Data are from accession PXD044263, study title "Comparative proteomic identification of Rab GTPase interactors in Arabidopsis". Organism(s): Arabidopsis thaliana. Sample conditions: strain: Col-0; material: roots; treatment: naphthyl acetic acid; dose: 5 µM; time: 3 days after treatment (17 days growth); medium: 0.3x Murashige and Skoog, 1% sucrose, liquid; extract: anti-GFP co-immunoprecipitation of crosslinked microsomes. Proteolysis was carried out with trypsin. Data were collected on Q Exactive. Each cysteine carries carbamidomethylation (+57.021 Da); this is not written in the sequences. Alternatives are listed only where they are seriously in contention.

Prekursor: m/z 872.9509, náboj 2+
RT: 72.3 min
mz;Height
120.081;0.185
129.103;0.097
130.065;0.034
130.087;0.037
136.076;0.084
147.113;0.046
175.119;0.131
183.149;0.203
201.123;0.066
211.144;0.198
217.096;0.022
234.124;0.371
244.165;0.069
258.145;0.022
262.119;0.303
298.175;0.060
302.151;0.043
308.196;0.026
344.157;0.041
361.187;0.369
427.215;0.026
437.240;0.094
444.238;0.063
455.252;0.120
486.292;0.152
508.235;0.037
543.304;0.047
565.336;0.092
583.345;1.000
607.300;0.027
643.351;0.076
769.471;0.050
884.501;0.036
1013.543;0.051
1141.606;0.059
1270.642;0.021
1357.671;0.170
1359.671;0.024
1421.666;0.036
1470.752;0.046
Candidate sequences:
1. NFVVADGTNMLPPLEK [probable]
PTMs: none
Molecular formula: C78H125N19O24S
Precursor error: +0.4 ppm
Cleavages seen: 5 of 15
Stretches of unproven order: N1-F2, V4-L11, P13-E15
Explained peaks:
147.113 → y1
486.292 → y4
583.345 → y5
262.119 → b2
361.187 → b3
129.103 → y1-H2O
130.087 → y1-NH3
258.145 → y2-H2O
565.336 → y5-H2O
344.157 → b3-NH3
234.124 → a2
183.149 → int LP-CO
211.144 → int LP
308.196 → int LPP
437.240 → int PPLE
120.081 → imm. F